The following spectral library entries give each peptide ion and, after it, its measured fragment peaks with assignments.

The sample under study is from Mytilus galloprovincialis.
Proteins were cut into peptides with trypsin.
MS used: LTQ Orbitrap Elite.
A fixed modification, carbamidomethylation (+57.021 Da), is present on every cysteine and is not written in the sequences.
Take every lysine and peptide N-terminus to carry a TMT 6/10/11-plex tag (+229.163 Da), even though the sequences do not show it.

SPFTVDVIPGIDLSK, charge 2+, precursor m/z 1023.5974
958.576: 100 (y7)
876.471: 89 (b6)
259.274: 45
253.241: 45
255.261: 40
975.530: 36 (b7)
230.170: 34 (whole tag)
317.201: 21 (b1)
1088.610: 20 (b8)
1888.967: 19
1848.160: 18
870.634: 16
1772.814: 15
662.370: 15 (b4)
1409.431: 14
1915.510: 14
383.194: 14 (int PGID)
1604.742: 14
1340.180: 14
1435.637: 13
861.527: 13 (y6)
1516.957: 13
1207.335: 12
1329.776: 12
1183.704: 12
1207.903: 12
1475.387: 12
1001.102: 12
990.068: 11
940.634: 11
846.972: 11
560.272: 11 (int PFTVD)
835.766: 11
873.215: 10
576.389: 10 (y3)
578.746: 9
655.199: 9
663.979: 9
387.363: 9
532.972: 9
114.714: 8
544.290: 8
145.596: 8
508.163: 8
360.737: 8
299.986: 8
328.761: 7
119.981: 7
120.171: 7
107.836: 7
247.165: 7
168.183: 7
243.888: 7
172.733: 7
118.871: 7
264.012: 6
194.555: 6
Reliability: almost certain, 99%

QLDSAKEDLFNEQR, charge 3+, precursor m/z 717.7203
259.275: 100
257.255: 75
253.242: 63
230.170: 44 (whole tag)
1836.901: 33
806.418: 26 (y6)
110.071: 16
1277.693: 15
303.178: 15 (y2)
673.374: 11 (b4)
755.414: 11
358.229: 11 (b1)
921.444: 11 (y7)
1188.609: 10
120.081: 10 (imm(F))
175.119: 10 (y1)
586.338: 10 (b3)
329.239: 9
1276.710: 8
1275.688: 7
400.276: 6
693.330: 6 (y5)
1050.480: 6 (y8)
376.276: 6
1818.861: 6
1834.877: 5
1840.907: 5
1652.455: 5
169.134: 5
1636.789: 5
1485.646: 5
1422.066: 5
1830.804: 5
1911.567: 5
1663.815: 5 (y12-17)
197.129: 4
286.152: 4 (y2-17)
136.076: 4
546.264: 4 (y4)
1800.476: 4
471.314: 4 (b2)
349.306: 4
788.425: 4
1451.747: 4
1408.904: 4
1190.920: 4
1410.699: 4
1415.858: 4
101.071: 4 (imm(Q))
1286.833: 4
1014.657: 4
410.934: 4
659.390: 4
1106.602: 4
188.160: 3
1301.694: 3
1317.084: 3
761.432: 3
973.723: 3
479.384: 3
603.066: 3
587.352: 3
330.234: 3 (a1)
447.395: 3
433.297: 3
1359.361: 3
912.610: 3
158.093: 3 (y1-17)
961.740: 3
660.348: 3
693.396: 3
559.838: 3
859.932: 3
760.756: 3
707.168: 3
254.151: 3
259.960: 3
497.206: 3
176.159: 3
228.473: 3
231.600: 2
247.510: 2
383.314: 2
516.502: 2
314.102: 2
322.149: 2
228.004: 2
423.836: 2
329.430: 2
215.139: 2
380.091: 2
268.141: 2
244.093: 2
399.822: 2
310.213: 2
392.505: 2
353.499: 2
270.481: 2
423.429: 2
374.370: 2
Reliability: almost certain, 99%